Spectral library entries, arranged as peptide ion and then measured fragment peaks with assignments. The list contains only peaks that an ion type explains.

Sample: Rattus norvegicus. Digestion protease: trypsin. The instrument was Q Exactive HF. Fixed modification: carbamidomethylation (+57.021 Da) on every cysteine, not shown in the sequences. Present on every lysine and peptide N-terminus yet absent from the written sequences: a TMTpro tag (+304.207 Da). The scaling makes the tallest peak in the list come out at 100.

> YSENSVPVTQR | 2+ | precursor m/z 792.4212
175.119 7 <y1>; 286.151 1 <y2-NH3>; 298.176 1 <internal PVT>;
303.177 1 <y2>; 305.214 3 <cleaved tag>; 387.198 2 <y3-NH3>;
404.225 2 <y3>; 440.282 3 <a1>; 468.277 6 <b1>;
555.310 2 <b2>; 583.319 6 <y5-NH3>; 600.346 10 <y5>;
684.352 3 <b3>; 699.414 2 <y6>; 783.414 3 <precursor-H2O^2+>;
786.447 3 <y7>; 798.395 3 <b4>; 857.433 1 <a5>;
867.415 3 <b5-H2O>; 883.462 1 <y8-NH3>; 885.426 9 <b5>;
900.488 7 <y8>; 956.500 3 <a6>; 966.485 4 <b6-H2O>;
984.495 11 <b6>; 1029.532 3 <y9>; 1116.564 10 <y10>;
1180.616 2 <b8>; 1583.833 100 <precursor>
How sure: 0.99

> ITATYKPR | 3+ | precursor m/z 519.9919
112.087 4 <imm. R-NH3>; 136.076 25 <imm. Y>; 158.092 4 <y1-NH3>;
175.119 15 <y1>; 255.145 11 <y2-NH3>; 272.172 12 <y2>;
305.214 25 <cleaved tag>; 390.303 6 <a1>; 418.298 12 <b1>;
513.987 3 <precursor-H2O^3+>; 590.382 8 <b3>; 673.419 5 <b4-H2O>;
687.448 3 <y3-NH3>; 691.435 10 <b4>; 854.494 4 <b5>;
867.537 6 <y4>; 968.586 9 <y5>; 1039.620 13 <y6>;
1123.643 5 <y7-NH3>; 1140.670 55 <y7>; 1286.797 17 <b6>;
1557.959 100 <precursor>
How sure: 0.99

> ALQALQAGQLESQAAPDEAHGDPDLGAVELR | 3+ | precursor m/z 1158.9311
110.071 4 <imm. H>; 175.119 6 <y1>; 186.087 2 <internal GQ>;
200.103 2 <internal QA>; 213.087 2 <internal PD>; 216.098 2 <internal SQ>;
242.150 3 <internal LQ>; 243.134 2 <internal LE>; 257.125 4 <internal QAG>;
287.135 2 <internal SQA>; 288.203 10 <y2>; 305.214 2 <cleaved tag>;
310.115 2 <internal HGD>; 313.187 2 <internal LQA>; 342.129 3 <internal PDE>;
348.257 2 <a1>; 376.252 8 <b1>; 385.184 2 <internal QAGQ>;
413.167 3 <internal APDE>; 417.246 2 <y3>; 489.336 8 <b2>;
516.314 2 <y4>; 550.225 3 <internal PDEAH>; 587.350 2 <y5>;
617.394 19 <b3>; 644.373 7 <y6>; 660.437 2 <a4>;
688.432 37 <b4>; 757.457 32 <y7>; 773.521 2 <a5>;
801.515 42 <b5>; 872.484 2 <y8>; 901.580 2 <a6>;
929.574 36 <b6>; 952.514 1 <y9-NH3>; 969.536 100 <y9>;
983.586 2 <b7-NH3>; 1000.611 35 <b7>; 1057.633 15 <b8>;
1084.563 6 <y10>; 1141.585 24 <y11>; 1185.691 18 <b9>;
1278.644 23 <y12>; 1280.754 2 <b10-H2O>; 1298.776 20 <b10>;
1349.680 11 <y13>; 1427.818 10 <b11>; 1460.712 5 <y14-H2O>;
1478.723 11 <y14>; 1496.836 2 <b12-H2O>; 1514.852 3 <b12>;
1593.753 4 <y15>; 1642.911 3 <b13>; 1672.792 4 <y16-H2O>;
1690.803 65 <y16>; 1695.921 2 <b14-H2O>; 1713.945 13 <b14>;
1761.840 19 <y17>; 1784.983 6 <b15>; 1832.877 10 <y18>;
1943.914 3 <y19-NH3>; 1960.939 2 <y19>; 2047.968 7 <y20>;
2177.017 2 <y21>; 2334.198 1 <b20>; 2391.220 1 <b21>;
2475.177 2 <y24>; 2489.233 3 <b22-NH3>; 2506.250 9 <b22>;
2546.212 2 <y25>; 2657.250 2 <y26-NH3>; 2718.328 4 <b24>;
2858.389 2 <y28>; 3474.778 31 <precursor>
How sure: 0.99

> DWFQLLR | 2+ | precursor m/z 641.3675
120.081 46 <imm. F>; 158.092 17 <y1-NH3>; 159.092 18 <imm. W>;
175.119 100 <y1>; 271.177 19 <y2-NH3>; 288.203 12 <y2>;
305.215 7 <cleaved tag>; 384.260 10 <y3-NH3>; 401.287 11 <y3>;
420.241 53 <b1>; 462.214 19 <internal WFQ>; 529.346 11 <y4>;
606.321 48 <b2>; 676.414 15 <y5>; 725.395 36 <a3>;
753.389 40 <b3>; 853.453 21 <a4>; 862.493 100 <y6>;
881.447 45 <b4>; 994.533 12 <b5>
How sure: 0.99

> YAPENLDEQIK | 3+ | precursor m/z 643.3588
199.108 2 <internal PE-CO>; 200.139 4 <internal NL-CO>; 201.123 1 <internal LD-CO>;
217.082 4 <internal DE-CO>; 227.102 6 <internal PE>; 228.134 5 <internal NL>;
229.118 3 <internal LD>; 240.098 5 <internal EQ-H2O>; 244.092 2 <internal EN>;
245.077 8 <internal DE>; 258.108 3 <internal EQ>; 305.214 7 <cleaved tag>;
323.136 2 <internal PEN-H2O>; 341.145 14 <internal PEN>; 343.161 3 <internal NLD>;
355.124 2 <internal DEQ-H2O>; 373.135 3 <internal DEQ>; 440.282 5 <a1>;
451.319 86 <y1>; 454.228 2 <internal PENL>; 468.277 32 <b1>;
511.319 5 <a2>; 539.314 100 <b2>; 564.403 40 <y2>;
569.256 7 <internal PENLD>; 636.366 5 <b3>; 674.452 6 <y3-H2O>;
675.435 10 <y3-NH3>; 692.462 10 <y3>; 698.300 1 <internal PENLDE>;
737.415 5 <a4>; 765.409 43 <b4>; 803.492 4 <y4-H2O>;
821.504 6 <y4>; 851.457 5 <a5>; 861.442 2 <b5-H2O>;
862.429 2 <b5-NH3>; 879.451 57 <b5>; 919.505 3 <y5-NH3>;
936.531 9 <y5>; 964.542 3 <a6>; 974.522 2 <b6-H2O>;
992.536 15 <b6>; 1090.537 5 <b7-NH3>; 1107.563 10 <b7>;
1208.609 1 <a8>; 1236.606 5 <b8>; 1364.661 2 <b9>
How sure: 0.99